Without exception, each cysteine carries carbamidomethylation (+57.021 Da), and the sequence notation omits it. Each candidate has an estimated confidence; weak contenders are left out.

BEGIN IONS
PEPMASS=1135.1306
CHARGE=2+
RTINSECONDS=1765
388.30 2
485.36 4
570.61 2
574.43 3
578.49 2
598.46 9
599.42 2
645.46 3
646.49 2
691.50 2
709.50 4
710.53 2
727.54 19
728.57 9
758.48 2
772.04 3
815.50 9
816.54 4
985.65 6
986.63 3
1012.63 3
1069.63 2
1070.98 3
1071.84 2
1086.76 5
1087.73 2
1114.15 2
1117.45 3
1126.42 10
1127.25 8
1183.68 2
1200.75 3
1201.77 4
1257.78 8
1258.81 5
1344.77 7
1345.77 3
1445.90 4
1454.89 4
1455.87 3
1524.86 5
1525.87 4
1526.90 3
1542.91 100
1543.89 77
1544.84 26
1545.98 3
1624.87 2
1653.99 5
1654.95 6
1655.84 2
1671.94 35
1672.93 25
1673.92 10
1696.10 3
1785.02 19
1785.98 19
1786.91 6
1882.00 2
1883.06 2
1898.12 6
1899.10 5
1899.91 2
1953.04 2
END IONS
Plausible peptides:
1. KGSVIIEPTSGNTGIGLASVAAAR (99%)
Precursor mass error: +1.3 ppm
Explained intensity: 83%
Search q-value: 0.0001
Measured neutral mass: 2268.247 Da
Order taken from the database: K1-V4, G14-I15, S19-V20, A22-R24
Peak assignments:
388.30	y4
485.36	b5
570.61	a6
574.43	y6
598.46	b6
599.42	b6+i
645.46	y7
709.50	b7-H2O
710.53	b7-NH3
727.54	b7
728.57	b7+i
758.48	y8
772.04	y17^2
815.50	y9
816.54	y9+i
985.65	y11
986.63	y11+i
1012.63	b10
1086.76	y12
1087.73	y12+i
1126.42	p-H2O^2
1200.75	y13
1257.78	y14
1258.81	y14+i
1344.77	y15
1345.77	y15+i
1445.90	y16
1454.89	b15
1455.87	b15+i
1524.86	y17-H2O
1542.91	y17
1543.89	y17+i
1624.87	b17
1653.99	y18-H2O
1671.94	y18
1672.93	y18+i
1696.10	b18
1785.02	y19
1785.98	y19+i
1882.00	b20
1883.06	b20+i
1898.12	y20
1899.10	y20+i
1953.04	b21

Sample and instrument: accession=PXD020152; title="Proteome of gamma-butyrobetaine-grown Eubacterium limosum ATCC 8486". The biological source of the sample is Eubacterium limosum. Protease used: trypsin. Spectrometer: Orbitrap Fusion. Fragment tolerance: 0.5 m/z.